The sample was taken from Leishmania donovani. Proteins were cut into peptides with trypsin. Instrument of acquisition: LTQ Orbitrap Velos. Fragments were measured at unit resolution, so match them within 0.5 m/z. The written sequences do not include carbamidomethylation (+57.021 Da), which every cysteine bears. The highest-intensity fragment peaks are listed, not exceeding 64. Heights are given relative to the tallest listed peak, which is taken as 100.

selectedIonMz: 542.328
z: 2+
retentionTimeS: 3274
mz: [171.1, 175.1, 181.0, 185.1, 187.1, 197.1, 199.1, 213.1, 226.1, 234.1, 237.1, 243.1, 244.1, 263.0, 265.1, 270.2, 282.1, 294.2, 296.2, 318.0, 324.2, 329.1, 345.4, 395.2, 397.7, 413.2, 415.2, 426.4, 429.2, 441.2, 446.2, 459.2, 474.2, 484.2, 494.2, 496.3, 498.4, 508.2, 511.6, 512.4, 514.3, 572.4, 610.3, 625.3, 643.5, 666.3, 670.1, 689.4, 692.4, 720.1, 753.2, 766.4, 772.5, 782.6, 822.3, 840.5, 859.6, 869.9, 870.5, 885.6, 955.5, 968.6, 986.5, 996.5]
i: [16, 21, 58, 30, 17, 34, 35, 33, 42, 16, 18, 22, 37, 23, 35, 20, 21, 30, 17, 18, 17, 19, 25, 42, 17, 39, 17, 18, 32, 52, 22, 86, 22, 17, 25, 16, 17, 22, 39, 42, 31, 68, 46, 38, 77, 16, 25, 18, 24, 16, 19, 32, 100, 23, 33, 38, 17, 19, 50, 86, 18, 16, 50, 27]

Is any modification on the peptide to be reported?
No reportable modification.

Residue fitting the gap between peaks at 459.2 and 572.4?
It works out to 113.2, which fits leucine or isoleucine (L/I) (residue mass 113.1).

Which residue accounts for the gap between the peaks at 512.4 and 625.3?
The spacing of 112.9 matches leucine or isoleucine (L/I), whose residue mass is 113.1.

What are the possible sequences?
1. PTLEALSKPK: firm, 99%

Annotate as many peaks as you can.
| m/z | ion |
|---|---|
| 171.1 | a2 |
| 181.0 | b2-H2O |
| 199.1 | b2 |
| 226.1 | y2-H2O |
| 244.1 | y2 |
| 294.2 | b3-H2O |
| 413.2 | a4 |
| 441.2 | b4 |
| 459.2 | y4 |
| 494.2 | b5-H2O |
| 512.4 | b5 |
| 572.4 | y5 |
| 625.3 | b6 |
| 643.5 | y6 |
| 772.5 | y7 |
| 840.5 | b8 |
| 885.6 | y8 |
| 968.6 | y9-H2O |
| 986.5 | y9 |